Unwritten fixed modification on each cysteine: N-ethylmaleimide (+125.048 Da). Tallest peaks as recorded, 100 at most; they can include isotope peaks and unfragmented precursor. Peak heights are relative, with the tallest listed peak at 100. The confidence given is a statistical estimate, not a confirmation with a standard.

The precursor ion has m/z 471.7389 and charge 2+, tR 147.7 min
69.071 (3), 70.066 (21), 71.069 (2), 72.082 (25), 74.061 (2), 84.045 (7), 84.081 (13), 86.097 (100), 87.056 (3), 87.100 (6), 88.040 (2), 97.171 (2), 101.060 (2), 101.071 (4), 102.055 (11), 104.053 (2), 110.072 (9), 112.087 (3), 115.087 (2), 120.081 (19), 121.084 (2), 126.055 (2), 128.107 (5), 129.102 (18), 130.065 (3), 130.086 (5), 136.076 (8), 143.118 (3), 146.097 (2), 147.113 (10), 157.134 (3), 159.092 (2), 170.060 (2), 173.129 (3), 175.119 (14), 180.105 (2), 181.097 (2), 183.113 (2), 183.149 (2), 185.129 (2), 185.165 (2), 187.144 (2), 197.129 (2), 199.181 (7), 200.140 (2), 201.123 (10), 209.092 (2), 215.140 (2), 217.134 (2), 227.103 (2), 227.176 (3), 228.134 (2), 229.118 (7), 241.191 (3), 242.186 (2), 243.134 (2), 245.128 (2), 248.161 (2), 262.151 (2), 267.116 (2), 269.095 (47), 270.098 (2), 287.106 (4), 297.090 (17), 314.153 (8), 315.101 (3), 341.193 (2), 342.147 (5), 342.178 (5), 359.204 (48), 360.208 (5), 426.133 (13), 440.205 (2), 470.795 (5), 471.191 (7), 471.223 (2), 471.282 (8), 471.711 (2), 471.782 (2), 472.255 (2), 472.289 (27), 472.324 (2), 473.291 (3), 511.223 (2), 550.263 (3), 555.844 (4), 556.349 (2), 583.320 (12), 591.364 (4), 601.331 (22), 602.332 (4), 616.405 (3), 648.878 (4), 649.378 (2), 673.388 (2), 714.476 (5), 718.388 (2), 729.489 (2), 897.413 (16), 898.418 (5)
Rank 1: CLELPSR, medium
Measured neutral mass: 941.463 Da
Peak assignments: 86.097 [immonium L/I]; 359.204 [y3]; 601.331 [y5]; 70.066 [immonium P]; 175.119 [y1]; 583.320 [y5-H2O]; 102.055 [immonium E]; 314.153 [a2]; 84.045 [immonium E-H2O]; 87.100 [immonium L/I iso1]; 342.178 [y3-NH3]; 342.147 [b2]; 360.208 [y3 iso1]; 602.332 [y5 iso1]; 112.087 [immonium R-NH3]; 262.151 [y2]; 341.193 [y3-H2O]; 71.069 [immonium P iso1]; 228.134 [y4-NH3(2+)]; 245.128 [y2-NH3]

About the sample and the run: The sample was taken from Drosophila melanogaster. Conditions of this sample: strain: S2R+; material: cells; genotype: control knockdown (lacZ dsRNA). The protease here was trypsin. MS2 spectra: HCD, acquired on Q Exactive Plus.